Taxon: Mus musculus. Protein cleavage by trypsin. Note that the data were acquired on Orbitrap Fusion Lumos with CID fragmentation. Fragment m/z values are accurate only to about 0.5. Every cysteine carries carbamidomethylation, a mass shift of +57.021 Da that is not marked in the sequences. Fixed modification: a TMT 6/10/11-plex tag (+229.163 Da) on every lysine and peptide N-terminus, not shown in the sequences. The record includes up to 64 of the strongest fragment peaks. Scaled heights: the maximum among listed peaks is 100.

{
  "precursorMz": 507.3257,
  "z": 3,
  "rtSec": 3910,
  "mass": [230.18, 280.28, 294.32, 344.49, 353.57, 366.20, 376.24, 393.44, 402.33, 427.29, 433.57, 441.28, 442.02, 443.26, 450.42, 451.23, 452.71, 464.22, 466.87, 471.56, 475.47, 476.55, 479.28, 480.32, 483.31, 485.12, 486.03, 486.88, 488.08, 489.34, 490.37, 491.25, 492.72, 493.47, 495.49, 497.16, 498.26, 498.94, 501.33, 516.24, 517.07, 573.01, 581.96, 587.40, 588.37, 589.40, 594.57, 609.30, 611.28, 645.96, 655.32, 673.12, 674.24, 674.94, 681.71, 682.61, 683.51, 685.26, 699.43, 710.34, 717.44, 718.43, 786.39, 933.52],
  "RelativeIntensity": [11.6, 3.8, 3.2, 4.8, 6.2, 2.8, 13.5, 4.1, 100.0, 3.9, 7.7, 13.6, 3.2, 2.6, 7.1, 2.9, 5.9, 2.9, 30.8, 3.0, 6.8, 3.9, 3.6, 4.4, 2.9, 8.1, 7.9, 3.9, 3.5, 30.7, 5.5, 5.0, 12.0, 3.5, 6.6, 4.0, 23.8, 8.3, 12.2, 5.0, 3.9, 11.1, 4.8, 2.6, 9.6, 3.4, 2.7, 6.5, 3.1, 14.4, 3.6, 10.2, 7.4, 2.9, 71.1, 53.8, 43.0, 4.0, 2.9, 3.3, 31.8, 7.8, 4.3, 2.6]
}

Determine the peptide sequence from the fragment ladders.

The precursor has m/z 507.3257 and charge 3+, which gives a neutral mass of 1518.955 Da.

y series read C-terminus first; origin at water plus a proton (19.018):
y1 376.24: +357.22 = K(+229.16)
y2 489.34: +113.10 = L/I
y3 588.37: +99.03 = V
y4 717.44: +129.07 = E
y6 933.52: +216.08 = maybe D + T, or E + S; order not shown
From: last y ion; to: whole peptide (MH+); difference: 586.44 = K(+229.16) with the terminal +229.16

That gives K[216.08]EVLK; these steps do not settle the rest. Read L as L or I.

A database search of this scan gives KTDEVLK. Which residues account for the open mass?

Gap 216.08 -> TD (216.075)
Calculated mass 1518.959 Da; observed 1518.955 Da.

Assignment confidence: firm, 99%
Fragment ions: 376.24 = y1 | 489.34 = y2 | 588.37 = y3 | 717.44 = y4 | 933.52 = y6 | 587.40 = b1 | 402.33 = b3 2+ | 466.87 = b4 2+ | 573.01 = b6 2+ | 501.33 = p-H2O 3+ | 490.37 = y2 M+1 | 589.40 = y3 M+1 | 718.43 = y4 M+1